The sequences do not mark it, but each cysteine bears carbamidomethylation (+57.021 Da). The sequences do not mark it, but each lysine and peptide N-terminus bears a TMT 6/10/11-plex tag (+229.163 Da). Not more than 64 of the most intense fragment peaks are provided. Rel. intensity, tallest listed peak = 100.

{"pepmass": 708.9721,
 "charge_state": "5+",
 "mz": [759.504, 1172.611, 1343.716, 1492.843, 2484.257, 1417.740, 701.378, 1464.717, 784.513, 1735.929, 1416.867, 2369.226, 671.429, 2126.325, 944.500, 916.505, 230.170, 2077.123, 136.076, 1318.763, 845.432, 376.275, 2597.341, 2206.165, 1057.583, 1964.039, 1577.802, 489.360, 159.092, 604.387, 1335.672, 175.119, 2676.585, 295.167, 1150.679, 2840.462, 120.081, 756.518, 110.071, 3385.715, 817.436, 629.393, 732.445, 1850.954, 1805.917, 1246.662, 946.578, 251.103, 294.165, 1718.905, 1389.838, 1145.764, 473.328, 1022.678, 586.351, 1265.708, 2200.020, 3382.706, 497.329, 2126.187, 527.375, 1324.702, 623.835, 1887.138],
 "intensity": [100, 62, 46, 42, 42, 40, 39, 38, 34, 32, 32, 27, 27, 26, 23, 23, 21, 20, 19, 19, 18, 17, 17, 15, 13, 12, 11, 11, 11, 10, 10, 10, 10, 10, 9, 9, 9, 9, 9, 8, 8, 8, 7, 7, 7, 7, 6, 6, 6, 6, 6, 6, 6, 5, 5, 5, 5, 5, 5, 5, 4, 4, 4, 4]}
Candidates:
1. RAEDGSVIDYELIDQDARDLYDAGVKR | 0.99
Molecular formula: C147[13C]8H248N40[15N]2O52; Explained intensity: 60%; Source protein: Annexin A2 (ANXA2, P07355); Organism: Homo sapiens; Stretches of unproven order: R1-E3, G5-S6, Q15-D16, A17-R18, L20-D22, A23-K26
Peak identities:
759.50 → y5
1172.61 → b9
1492.84 → y11
2484.26 → y19
701.38 → b4
1464.72 → b11
1735.93 → y13
2369.23 → y18
944.50 → b7
916.51 → a7
230.17 → tag ion
2077.12 → y16
136.08 → Y immonium
845.43 → b6
2597.34 → y20
2206.17 → y17
1057.58 → b8
1964.04 → y15
1577.80 → b12
1335.67 → b10
175.12 → y1
1150.68 → y8
2840.46 → y23
817.44 → a6
1850.95 → y14
1805.92 → b14
1718.91 → y13-NH3
586.35 → b3
1265.71 → y9

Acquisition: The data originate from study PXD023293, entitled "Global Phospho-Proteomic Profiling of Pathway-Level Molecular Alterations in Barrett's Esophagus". The material is from Homo sapiens. Conditions of this sample: material: esophageal biopsy; multiplexed: Barrett's esophagus, paired adjacent normal and non-Barrett's control biopsies. The digestion used trypsin. Spectrometer: Q Exactive HF-X. Multiply charged fragments may be listed at their singly charged m/z, since the data were charge-deconvoluted.